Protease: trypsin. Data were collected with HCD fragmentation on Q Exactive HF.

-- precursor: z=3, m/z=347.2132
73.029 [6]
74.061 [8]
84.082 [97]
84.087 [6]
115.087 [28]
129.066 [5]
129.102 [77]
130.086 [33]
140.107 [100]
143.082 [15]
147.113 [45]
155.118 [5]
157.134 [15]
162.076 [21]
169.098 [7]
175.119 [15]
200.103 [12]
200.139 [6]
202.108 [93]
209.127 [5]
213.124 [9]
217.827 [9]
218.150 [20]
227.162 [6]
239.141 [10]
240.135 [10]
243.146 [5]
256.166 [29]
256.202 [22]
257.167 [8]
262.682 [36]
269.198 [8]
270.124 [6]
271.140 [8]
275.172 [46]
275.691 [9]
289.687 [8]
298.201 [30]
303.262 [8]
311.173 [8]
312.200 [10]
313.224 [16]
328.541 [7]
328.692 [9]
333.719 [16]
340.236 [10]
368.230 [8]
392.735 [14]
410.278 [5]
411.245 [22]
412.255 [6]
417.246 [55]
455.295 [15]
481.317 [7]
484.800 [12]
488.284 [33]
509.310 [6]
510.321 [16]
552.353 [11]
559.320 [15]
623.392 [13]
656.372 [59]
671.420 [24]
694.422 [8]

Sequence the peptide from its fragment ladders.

The uncharged mass of the precursor at m/z 347.2132 (3+) is 1038.618 Da.

In the y series, reading runs from the C-terminus and begins at water plus a proton (19.018):
y1 147.113: +128.095 = K
y2 218.150: +71.037 = A
y3 275.172: +57.022 = G
y5 417.246: +142.074 = possibly A + A
y6 488.284: +71.038 = A
y7 559.320: +71.036 = A
y8 656.372: +97.052 = P
Gap between the last y ion and the whole peptide (MH+): 383.25 = a gap, left open

b ladder (N-terminus first), start = proton (1.007):
b2 256.166: +255.159 = a mass that would fit R + V
b4 481.317: +225.151 = a mass that would fit K + P
b5 552.353: +71.036 = A
b6 623.392: +71.039 = A
b7 694.422: +71.030 = A

Joining the ladders at b 256.166 and y 656.372: 128.09 = K
Joining the ladders at b 694.422 and y 275.172: 71.04 = A

Partial sequence: [gap 255.159]KPAAAAGAK.

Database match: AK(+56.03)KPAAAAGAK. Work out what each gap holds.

AK(+56.03) accounts for the 255.159 gap (calc. 255.158).
Its calculated mass is 1038.619 Da, and the precursor gives 1038.618.

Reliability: fairly high, 90%
Marked peaks: 147.113 y1, 74.061 y1²⁺, 218.150 y2, 275.172 y3, 417.246 y5, 209.127 y5²⁺, 488.284 y6, 559.320 y7, 656.372 y8, 328.692 y8²⁺, 392.735 y9²⁺, 484.800 y10²⁺, 256.166 b2, 481.317 b4, 552.353 b5, 623.392 b6, 312.200 b6²⁺, 694.422 b7, 129.102 y1-H2O, 130.086 y1-NH3, 200.139 y2-H2O, 239.141 b2-NH3, 200.103 int. AAG, 240.135 int. PAA, 271.140 int. AAAG, 311.173 int. PAAA, 368.230 int. KPAA, 410.278 int. K(+56.03)KP, 84.082 imm K-NH3